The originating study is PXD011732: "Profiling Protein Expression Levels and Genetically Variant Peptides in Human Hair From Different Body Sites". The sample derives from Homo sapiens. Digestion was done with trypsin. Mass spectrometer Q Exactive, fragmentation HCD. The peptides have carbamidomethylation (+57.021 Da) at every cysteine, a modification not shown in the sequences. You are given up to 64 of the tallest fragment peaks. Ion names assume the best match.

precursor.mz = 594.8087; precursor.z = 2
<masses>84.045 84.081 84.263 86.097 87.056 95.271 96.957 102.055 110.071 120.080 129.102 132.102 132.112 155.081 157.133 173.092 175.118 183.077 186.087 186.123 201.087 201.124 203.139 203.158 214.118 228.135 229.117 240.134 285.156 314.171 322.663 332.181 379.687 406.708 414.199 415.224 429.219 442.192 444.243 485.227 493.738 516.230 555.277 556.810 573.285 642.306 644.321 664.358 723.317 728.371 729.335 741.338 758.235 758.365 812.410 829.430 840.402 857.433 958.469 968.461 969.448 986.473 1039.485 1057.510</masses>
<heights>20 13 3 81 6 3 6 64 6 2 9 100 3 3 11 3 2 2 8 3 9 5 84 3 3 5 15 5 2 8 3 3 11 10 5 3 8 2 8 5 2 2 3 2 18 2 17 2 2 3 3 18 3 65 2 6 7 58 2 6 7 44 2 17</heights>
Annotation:
y1	132.102
y2	203.139
y3	332.181
b4	444.243
b5	573.285
b6	644.321
b6²⁺	322.663
b7	758.365
b7²⁺	379.687
b8	857.433
b8²⁺	429.219
b9	986.473
b9²⁺	493.738
b10	1057.510
y3-H2O	314.171
b5-H2O	555.277
b7-NH3	741.338
b8-NH3	840.402
b9-H2O	968.461
b9-NH3	969.448
b9-NH3²⁺	485.227
EA-CO internal	173.092
EA-H2O internal	183.077
AN internal	186.087
NV-CO internal	186.123
EA internal	201.087
DL-CO internal	201.124
NV internal	214.118
DL internal	229.117
ANV internal	285.156
EANV internal	414.199
immonium E-H2O	84.045
immonium K-NH3	84.081
immonium L/I	86.097
immonium N	87.056
immonium E	102.055
Top hit: KSDLEANVEAL
Assignment confidence: 99%
Mods: none; Matched intensity: 87%; Backbone bonds with an ion: 7 of 10; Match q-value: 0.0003; Cleavage: one end was not made by the enzyme